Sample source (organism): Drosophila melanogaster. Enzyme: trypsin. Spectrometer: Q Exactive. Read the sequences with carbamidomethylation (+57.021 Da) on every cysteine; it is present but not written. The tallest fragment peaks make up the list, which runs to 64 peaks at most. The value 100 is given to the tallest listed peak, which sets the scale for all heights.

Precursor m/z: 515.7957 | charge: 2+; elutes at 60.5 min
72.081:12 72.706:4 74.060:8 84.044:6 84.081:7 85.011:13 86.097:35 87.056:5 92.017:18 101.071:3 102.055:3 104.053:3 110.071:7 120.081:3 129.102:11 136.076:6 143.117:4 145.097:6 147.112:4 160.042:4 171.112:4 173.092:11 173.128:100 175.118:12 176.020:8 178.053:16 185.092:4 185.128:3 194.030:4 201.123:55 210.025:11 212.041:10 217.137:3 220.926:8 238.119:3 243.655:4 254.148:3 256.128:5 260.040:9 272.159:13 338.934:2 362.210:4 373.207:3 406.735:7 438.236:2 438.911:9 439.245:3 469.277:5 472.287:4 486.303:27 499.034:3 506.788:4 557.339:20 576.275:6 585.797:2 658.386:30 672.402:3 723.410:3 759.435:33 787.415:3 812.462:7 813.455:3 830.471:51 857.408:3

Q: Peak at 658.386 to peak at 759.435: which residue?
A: The difference is 101.049, which corresponds to threonine (T), residue mass 101.048.

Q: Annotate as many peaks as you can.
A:
175.118  y(1)
486.303  y(4)
557.339  y(5)
658.386  y(6)
759.435  y(7)
830.471  y(8)
201.123  b(2)
272.159  b(3)
373.207  b(4)
469.277  y(4)-NH3
812.462  y(8)-H2O
406.735  y(8)-H2O^2+
254.148  b(3)-H2O
173.128  a(2)
506.788  precursor-H2O^2+
145.097  internal AT-CO
173.092  internal AT
185.128  internal LA
74.060  imm T
86.097  imm L/I

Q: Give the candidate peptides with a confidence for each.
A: SLATTAPTIR
Probability: 99%

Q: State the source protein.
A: Transcription initiation factor TFIID subunit 8 (Taf8, Q9VWY6), residues 307 to 316.